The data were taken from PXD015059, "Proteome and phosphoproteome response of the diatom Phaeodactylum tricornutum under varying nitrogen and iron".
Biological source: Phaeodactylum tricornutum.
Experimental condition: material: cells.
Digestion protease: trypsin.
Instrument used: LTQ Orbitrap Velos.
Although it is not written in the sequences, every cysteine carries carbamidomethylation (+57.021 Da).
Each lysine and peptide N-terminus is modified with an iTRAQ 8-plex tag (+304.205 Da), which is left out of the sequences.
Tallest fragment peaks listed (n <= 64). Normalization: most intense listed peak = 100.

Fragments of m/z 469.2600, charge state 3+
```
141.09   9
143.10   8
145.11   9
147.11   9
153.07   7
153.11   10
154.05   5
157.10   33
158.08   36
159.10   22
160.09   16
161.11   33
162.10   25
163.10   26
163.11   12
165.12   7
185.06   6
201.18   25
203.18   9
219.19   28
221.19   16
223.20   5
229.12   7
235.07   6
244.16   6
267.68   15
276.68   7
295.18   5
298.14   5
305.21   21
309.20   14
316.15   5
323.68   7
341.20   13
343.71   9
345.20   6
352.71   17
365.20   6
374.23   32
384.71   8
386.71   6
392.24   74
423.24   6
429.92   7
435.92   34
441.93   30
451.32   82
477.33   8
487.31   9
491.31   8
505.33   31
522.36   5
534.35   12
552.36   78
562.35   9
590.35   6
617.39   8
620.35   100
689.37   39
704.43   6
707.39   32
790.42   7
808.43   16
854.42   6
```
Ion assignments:
m/z 451.32: y1
m/z 552.36: y2
m/z 276.68: y2++
m/z 392.24: b1
m/z 505.33: b2
m/z 620.35: b3
m/z 707.39: b4
m/z 854.42: b5
m/z 534.35: y2-H2O
m/z 267.68: y2-H2O++
m/z 341.20: y3-H2O++
m/z 384.71: y4-H2O++
m/z 487.31: b2-H2O
m/z 689.37: b4-H2O
m/z 790.42: b5-CH4SO
m/z 477.33: a2
m/z 229.12: int. ID
m/z 235.07: int. SM(+15.99)
m/z 298.14: int. IDS-H2O
m/z 316.15: int. IDS
m/z 305.21: whole tag
Peptide: SIDSM(+15.99)TK
Match confidence: strong
Modifications: oxidation on M5
Monoisotopic mass: 1404.7744 Da
Share of listed intensity explained: 49%
Bonds covered: 6 of 6
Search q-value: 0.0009
From protein: Uncharacterized protein (PHATRDRAFT_20677, B7G0Q2)